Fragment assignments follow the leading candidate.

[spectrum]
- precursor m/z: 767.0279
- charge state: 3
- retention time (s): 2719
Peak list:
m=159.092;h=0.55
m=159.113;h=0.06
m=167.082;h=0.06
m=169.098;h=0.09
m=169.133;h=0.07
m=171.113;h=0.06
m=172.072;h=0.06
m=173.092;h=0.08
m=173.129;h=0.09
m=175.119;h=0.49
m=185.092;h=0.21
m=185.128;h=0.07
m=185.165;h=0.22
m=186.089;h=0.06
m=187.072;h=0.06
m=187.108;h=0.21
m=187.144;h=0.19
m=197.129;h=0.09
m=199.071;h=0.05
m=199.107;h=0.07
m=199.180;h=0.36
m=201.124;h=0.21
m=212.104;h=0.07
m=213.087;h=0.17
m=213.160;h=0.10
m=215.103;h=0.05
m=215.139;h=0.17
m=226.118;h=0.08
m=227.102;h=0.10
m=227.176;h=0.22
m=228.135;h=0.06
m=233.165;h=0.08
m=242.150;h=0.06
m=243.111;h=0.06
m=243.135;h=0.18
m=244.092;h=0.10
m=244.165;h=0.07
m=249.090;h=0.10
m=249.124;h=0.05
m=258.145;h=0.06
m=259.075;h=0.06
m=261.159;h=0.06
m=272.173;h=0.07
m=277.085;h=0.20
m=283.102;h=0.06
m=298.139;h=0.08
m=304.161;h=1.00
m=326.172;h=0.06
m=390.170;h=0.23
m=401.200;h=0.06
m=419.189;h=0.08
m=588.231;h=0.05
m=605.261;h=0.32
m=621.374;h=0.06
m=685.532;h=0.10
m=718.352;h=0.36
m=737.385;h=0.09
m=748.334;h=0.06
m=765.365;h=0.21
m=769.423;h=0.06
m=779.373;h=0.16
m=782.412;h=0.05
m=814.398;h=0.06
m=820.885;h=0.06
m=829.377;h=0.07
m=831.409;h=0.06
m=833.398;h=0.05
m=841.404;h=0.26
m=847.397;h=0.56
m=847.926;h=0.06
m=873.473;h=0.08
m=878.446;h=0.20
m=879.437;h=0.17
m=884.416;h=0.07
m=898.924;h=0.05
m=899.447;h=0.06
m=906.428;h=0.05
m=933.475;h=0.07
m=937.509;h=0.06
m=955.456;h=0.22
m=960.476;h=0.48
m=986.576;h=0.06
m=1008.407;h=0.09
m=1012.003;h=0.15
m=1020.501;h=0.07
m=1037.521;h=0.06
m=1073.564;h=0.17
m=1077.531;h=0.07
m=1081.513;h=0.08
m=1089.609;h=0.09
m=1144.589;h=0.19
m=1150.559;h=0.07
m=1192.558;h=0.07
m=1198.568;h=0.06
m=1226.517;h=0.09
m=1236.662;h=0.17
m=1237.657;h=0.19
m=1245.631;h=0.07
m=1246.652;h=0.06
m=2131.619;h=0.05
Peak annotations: y2 = 304.161 | y6 = 847.397 | Imm-W = 159.092 | y1 = 175.119 | y7 = 960.476 | int(IL-CO) = 199.180 | y5 = 718.352 | y4 = 605.261 | b3 = 390.170 | y15^2+ = 955.456 | int(IL) = 227.176 | b2 = 277.085 | y9 = 1144.589 | int(EI) = 243.135 | y8 = 1073.564 | b2-CH4SO = 213.087 | int(EI-CO) = 215.139 | y16^2+ = 1012.003 | a2 = 249.090 | b10 = 1226.517 | y3 = 419.189 | int(TA) = 173.092 | y10 = 1245.631 | y6-H2O = 829.377 | int(AL) = 185.128 | b3-CH4SO = 326.172 | b2-H2O = 259.075 | y14^2+ = 898.924
Possible identities:
* M[Oxidation]EILDNNWTALLELWDER + a sodium ion in place of a proton (+21.982 Da) (site open) [90%]
Protein match: Spectrin alpha chain, erythrocytic 1 (SPTA1, P02549); Position in protein: 451-468; Measured neutral mass: 2298.062 Da

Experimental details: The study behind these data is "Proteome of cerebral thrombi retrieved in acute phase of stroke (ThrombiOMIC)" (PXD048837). The sample material stems from Homo sapiens. Conditions of this sample: material: cerebral thrombus; clinical group: acute ischemic stroke with large vessel occlusion; treatment: mechanical thrombectomy; extract: gel portion 130-40 kDa, in-gel tryptic digest. Enzyme used for proteolysis: trypsin. The fragmentation method was HCD, and the measurements were made on Q Exactive.